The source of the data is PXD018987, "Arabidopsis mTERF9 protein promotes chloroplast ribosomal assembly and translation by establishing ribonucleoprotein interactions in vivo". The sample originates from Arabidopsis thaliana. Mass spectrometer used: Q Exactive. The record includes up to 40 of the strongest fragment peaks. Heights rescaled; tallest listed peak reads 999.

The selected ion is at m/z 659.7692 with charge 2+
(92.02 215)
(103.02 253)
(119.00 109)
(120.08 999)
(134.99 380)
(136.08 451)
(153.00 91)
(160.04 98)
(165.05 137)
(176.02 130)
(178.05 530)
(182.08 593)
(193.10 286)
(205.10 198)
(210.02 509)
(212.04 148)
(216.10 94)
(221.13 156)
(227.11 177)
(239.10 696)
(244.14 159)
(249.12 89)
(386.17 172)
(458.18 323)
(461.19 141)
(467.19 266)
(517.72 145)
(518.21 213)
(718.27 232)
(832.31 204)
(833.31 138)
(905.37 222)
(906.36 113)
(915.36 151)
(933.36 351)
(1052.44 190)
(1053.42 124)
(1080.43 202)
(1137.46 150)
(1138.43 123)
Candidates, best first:
* SRC(cam)GPC(cam)NTFGY, 0.99
Elemental formula: C54H79N17O18S2
Theoretical neutral mass: 1317.5230 Da
Measured neutral mass: 1317.524 Da
Order taken from the database: S1-R2, P5-C6
Interpreted peaks: y1 at 182.08, y2 at 239.10, y3 at 386.17, y8 at 915.36, b2 at 244.14, b4 at 461.19, b6 at 718.27, b7 at 832.31, b8 at 933.36, b8++ at 467.19, b9 at 1080.43, b10 at 1137.46, b2-NH3 at 227.11, b8-H2O++ at 458.18, a8 at 905.37, a9 at 1052.44, int(FG) at 205.10, int(NT) at 216.10, int(TF-CO) at 221.13, int(TF) at 249.12, imm(F) at 120.08, imm(Y) at 136.08, b7 isotope at 833.31, a9 isotope at 1053.42